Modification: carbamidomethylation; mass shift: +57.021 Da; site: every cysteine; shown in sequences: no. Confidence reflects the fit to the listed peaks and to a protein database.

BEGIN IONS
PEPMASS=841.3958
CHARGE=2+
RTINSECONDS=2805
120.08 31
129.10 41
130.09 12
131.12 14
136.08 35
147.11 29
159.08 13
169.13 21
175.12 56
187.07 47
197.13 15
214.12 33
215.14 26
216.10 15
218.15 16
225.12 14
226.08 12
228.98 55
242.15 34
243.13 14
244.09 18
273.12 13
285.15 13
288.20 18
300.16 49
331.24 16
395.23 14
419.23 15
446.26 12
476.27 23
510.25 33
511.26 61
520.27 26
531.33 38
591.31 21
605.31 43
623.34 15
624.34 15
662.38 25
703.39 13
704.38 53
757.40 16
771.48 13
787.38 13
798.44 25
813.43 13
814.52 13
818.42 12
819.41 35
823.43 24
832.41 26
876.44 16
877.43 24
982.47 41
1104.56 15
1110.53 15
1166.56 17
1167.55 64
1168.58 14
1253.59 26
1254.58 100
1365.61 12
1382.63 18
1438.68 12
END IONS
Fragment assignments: imm(Y) (136.08); a2 (159.08); y1 (175.12); b2 (187.07); int(QSG) (273.12); b3 (300.16); y4 (476.27); y5 (605.31); y6 (704.38); y7 (819.41); y8 (982.47); y9 (1110.53); y10 (1167.55); y11 (1254.58); y12-NH3 (1365.61); y12 (1382.63)
Proposed peptide: GELQSGQYDVQ(+0.98)GLMR
Confidence in the match: high
PTMs: deamidation on Q11
Mass error: -0.4 ppm
Backbone bonds with an ion: 11 of 14
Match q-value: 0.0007
Observed mass: 1680.777 Da

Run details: Digestion: trypsin. Fragmentation was carried out by HCD, with Orbitrap Exploris 480 as the instrument.